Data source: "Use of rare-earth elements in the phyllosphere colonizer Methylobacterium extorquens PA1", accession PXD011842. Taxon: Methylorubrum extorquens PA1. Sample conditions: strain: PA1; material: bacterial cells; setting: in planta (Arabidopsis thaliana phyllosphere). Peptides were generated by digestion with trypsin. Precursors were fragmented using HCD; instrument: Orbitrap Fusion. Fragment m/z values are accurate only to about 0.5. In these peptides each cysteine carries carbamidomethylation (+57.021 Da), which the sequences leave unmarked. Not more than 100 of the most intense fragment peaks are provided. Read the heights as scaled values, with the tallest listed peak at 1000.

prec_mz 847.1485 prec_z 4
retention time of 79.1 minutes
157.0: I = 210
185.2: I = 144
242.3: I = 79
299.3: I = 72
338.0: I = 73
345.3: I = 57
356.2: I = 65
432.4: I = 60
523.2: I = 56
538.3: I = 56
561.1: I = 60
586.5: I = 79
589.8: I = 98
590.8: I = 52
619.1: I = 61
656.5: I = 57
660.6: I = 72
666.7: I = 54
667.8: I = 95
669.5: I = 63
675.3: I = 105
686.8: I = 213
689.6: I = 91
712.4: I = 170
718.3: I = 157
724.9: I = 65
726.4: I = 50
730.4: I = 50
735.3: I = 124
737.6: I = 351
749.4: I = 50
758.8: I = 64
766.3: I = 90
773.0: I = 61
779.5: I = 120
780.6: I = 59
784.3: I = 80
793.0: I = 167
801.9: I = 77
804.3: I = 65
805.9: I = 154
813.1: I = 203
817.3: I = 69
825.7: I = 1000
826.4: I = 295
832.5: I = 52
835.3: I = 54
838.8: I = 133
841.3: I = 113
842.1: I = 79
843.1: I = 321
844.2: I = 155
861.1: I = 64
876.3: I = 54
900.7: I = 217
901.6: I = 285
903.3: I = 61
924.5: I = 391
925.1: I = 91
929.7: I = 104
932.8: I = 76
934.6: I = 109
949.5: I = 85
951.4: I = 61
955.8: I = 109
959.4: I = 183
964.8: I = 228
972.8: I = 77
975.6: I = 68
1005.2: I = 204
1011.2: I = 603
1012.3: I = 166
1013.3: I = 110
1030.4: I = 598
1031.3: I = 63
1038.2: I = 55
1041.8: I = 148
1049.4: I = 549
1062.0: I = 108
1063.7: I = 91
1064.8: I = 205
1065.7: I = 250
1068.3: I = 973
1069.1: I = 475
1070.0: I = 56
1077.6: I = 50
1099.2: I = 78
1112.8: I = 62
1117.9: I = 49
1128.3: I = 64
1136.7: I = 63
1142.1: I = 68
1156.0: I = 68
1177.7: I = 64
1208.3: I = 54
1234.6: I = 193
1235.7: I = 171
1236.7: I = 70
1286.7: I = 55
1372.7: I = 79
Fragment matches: y4 at 538.3, y6 at 779.5, y8 at 949.5, y10 at 1177.7, y11 at 1234.6, y18++ at 901.6, y19++ at 959.4, y26+++ at 900.7, y27+++ at 924.5, y29+++ at 1011.2, y32+++ at 1068.3, b2 at 185.2, b3 at 242.3, b4 at 299.3, b5 at 356.2, b15++ at 735.3, b16++ at 793.0, b21++ at 964.8, b23+++ at 718.3, a2 or y1-H2O at 157.0, y9 or y21++ at 1064.8, y6 isotope at 780.6, y11 isotope at 1235.7
Peptide: SPGGGPYAGLDREPDDGSGAASHGLDGLIQSFER
Confidence: 99%
Runners-up: none
Calculated monoisotopic mass: 3384.5607 Da; Error: +1.2 ppm; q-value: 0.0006; From protein: DUF937 domain-containing protein (TK0001_1414, A0A2N9AKY9); Residues: 115-148